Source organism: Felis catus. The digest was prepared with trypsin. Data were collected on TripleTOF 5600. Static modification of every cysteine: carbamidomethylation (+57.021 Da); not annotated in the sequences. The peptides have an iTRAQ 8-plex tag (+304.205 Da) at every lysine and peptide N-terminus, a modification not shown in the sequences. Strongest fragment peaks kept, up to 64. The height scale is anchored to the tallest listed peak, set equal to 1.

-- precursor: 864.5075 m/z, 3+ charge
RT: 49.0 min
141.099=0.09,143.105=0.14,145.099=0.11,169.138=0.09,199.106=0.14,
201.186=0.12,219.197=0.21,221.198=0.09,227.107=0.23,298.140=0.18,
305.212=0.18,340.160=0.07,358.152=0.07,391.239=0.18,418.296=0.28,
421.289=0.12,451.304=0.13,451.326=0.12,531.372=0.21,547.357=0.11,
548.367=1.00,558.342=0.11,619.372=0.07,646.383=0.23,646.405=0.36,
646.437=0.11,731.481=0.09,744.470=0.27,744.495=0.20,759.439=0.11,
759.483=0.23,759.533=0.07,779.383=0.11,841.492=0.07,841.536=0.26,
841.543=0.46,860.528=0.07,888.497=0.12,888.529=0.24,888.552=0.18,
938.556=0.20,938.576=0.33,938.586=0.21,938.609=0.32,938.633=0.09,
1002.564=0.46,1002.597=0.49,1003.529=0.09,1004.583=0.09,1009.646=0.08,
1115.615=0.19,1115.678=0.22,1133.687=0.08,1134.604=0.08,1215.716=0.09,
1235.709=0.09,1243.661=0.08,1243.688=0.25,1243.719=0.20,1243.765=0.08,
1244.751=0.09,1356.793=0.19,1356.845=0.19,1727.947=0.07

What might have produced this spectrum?
LLDLENIQIPEAPPPVPK
ID confidence: 0.99
Other possibilities: none

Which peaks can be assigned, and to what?
548.367,y2
841.543,y5
1002.564,b6
646.405,b3
938.609,y6
418.296,b1
888.529,b5
759.483,b4
1115.678,b7
531.372,b2
744.495,y4
1243.719,b8
1356.793,b9
298.140,int(PEA)
305.212,whole tag
451.326,y1
1235.709,y9
1215.716,a8
1009.646,y7

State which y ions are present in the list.
y1, y2, y4, y5, y6, y7 and y9.